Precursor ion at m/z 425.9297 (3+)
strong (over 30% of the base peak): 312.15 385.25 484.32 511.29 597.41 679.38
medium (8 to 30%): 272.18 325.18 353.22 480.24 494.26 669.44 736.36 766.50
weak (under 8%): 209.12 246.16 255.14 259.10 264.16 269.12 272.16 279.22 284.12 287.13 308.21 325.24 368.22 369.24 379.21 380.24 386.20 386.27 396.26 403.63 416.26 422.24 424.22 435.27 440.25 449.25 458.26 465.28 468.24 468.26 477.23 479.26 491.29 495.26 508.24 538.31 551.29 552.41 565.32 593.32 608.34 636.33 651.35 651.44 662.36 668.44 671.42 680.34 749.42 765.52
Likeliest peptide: AKPVDPALVLPR (prob. 0.99)
Modified residues: none
Elemental formula: C59H102N16O15
Calculated mass: 1274.7711 Da
Backbone bonds with an ion: 7 of 11
Protein's organism: Caulobacter vibrioides
Precursor neutral mass: 1274.767 Da
Order taken from the database: A1-V4, P11-R12
Fragment annotation: 272.18 -> y2+ | 284.12 -> int(DPA) | 312.15 -> int(PVD) | 368.22 -> y3-NH3+ | 385.25 -> y3+ | 396.26 -> b4+ | 440.25 -> int(KPVD) | 480.24 -> int(PVDPA) | 484.32 -> y4+ | 494.26 -> b5-NH3+ | 511.29 -> b5+ | 597.41 -> y5+ | 608.34 -> b6+ | 668.44 -> y6+ | 679.38 -> b7+

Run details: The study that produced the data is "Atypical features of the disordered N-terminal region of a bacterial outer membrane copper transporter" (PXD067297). The biological source of the sample is Caulobacter vibrioides NA1000. Sample details: strain: NA1000; medium: PYE. Protease used: trypsin. Data were collected on timsTOF Pro.